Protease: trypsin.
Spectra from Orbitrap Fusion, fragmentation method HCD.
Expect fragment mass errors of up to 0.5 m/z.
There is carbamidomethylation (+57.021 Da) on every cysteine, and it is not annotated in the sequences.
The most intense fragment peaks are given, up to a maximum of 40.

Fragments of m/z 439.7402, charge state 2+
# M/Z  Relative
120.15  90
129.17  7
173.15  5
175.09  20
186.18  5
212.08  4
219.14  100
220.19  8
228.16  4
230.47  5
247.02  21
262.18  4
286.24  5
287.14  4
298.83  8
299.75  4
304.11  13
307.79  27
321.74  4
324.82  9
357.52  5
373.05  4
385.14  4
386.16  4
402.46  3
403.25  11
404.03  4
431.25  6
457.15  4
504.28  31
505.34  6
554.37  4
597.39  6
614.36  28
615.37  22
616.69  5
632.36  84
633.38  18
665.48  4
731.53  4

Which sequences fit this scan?
FVQTVER
Est. probability: 0.90

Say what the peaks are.
175.09 = y1 | 304.11 = y2 | 403.25 = y3 | 504.28 = y4 | 632.36 = y5 | 731.53 = y6 | 247.02 = b2 | 385.14 = y3-18 | 614.36 = y5-18 | 307.79 = y5-18^2 | 219.14 = a2 | 505.34 = y4 M+1 | 633.38 = y5 M+1

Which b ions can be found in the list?
b2.

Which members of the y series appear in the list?
y1, y2, y3, y4, y5 and y6.

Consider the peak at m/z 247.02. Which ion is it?
The peak at m/z 247.02 belongs to b2, i.e. the first 2 residues (FV), charge 1+.

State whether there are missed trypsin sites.
Zero.